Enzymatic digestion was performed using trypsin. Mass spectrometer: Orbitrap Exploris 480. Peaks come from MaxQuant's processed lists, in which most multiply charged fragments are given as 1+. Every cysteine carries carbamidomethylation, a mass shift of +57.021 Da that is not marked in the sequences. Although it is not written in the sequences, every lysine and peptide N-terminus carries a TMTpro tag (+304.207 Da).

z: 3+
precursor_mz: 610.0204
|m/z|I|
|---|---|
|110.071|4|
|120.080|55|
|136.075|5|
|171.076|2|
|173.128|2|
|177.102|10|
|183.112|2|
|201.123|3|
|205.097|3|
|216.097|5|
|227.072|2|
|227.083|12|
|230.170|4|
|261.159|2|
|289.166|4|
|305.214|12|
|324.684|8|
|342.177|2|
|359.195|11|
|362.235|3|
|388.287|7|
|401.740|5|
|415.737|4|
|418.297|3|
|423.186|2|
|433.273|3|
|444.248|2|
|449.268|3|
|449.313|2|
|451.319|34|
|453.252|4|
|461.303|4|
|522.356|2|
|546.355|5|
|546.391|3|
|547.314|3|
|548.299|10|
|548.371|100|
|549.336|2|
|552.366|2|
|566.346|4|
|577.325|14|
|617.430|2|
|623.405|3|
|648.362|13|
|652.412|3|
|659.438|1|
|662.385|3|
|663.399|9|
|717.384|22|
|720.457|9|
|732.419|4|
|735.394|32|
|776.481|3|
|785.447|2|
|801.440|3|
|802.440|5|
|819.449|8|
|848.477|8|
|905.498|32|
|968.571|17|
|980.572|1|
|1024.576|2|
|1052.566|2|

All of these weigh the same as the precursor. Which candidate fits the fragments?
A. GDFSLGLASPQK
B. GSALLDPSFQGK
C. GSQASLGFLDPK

(C)
b and y ions matched to peaks: 2 for A, 3 for B and 13 for C.

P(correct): 99%
Peak identities: 120.08 -> immonium F; 173.13 -> internal-SL-CO; 177.10 -> internal-GF-CO; 183.11 -> internal-SL-H2O; 201.12 -> internal-SL; 205.10 -> internal-GF; 216.10 -> internal-SQ; 261.16 -> internal-FL; 305.21 -> cleaved tag; 362.24 -> b1; 449.27 -> b2; 451.32 -> y1; 548.37 -> y2; 577.33 -> b3; 648.36 -> b4; 663.40 -> y3; 717.38 -> b5-H2O; 735.39 -> b5; 776.48 -> y4; 848.48 -> b6; 905.50 -> b7; 980.57 -> y6; 1024.58 -> a8; 1052.57 -> b8